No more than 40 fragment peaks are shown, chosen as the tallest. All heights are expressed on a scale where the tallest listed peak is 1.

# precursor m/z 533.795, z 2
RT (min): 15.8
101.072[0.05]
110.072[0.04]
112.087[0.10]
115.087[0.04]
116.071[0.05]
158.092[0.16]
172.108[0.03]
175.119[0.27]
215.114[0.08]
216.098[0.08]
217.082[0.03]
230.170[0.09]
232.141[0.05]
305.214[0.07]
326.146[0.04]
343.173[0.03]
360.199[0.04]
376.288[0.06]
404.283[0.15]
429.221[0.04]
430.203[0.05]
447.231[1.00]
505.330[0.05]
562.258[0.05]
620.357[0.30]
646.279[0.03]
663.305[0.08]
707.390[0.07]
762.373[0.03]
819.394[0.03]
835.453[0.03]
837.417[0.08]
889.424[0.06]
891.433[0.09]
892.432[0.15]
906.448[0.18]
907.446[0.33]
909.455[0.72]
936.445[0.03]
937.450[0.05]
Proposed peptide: [+304.2071]-VTDSQGR, 99%
Molecular formula: C37[13C]7H76N12[15N]2O16; Calculated monoisotopic mass: 1065.5739 Da; Explained intensity: 58%; Backbone bonds with an ion: 6 of 6; Measured neutral mass: 1065.575 Da; Order not shown by the fragments: none
Marked peaks: 101.072 -> immonium Q; 112.087 -> immonium R-NH3; 158.092 -> y1-NH3; 175.119 -> y1; 215.114 -> y2-NH3; 216.098 -> SQ internal; 217.082 -> TD internal; 232.141 -> y2; 305.214 -> whole tag; 343.173 -> y3-NH3; 360.199 -> y3; 376.288 -> a1; 404.283 -> b1; 429.221 -> y4-H2O; 430.203 -> y4-NH3; 447.231 -> y4; 505.330 -> b2; 562.258 -> y5; 620.357 -> b3; 646.279 -> y6-NH3; 663.305 -> y6; 707.390 -> b4; 835.453 -> b5

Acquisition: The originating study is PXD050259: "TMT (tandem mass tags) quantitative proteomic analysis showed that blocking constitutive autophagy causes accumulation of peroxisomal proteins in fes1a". This sample is of Arabidopsis thaliana origin. Sample conditions: material: seedlings; medium: MS solid medium. Proteins were cut into peptides with trypsin. These are HCD spectra acquired on Q Exactive HF.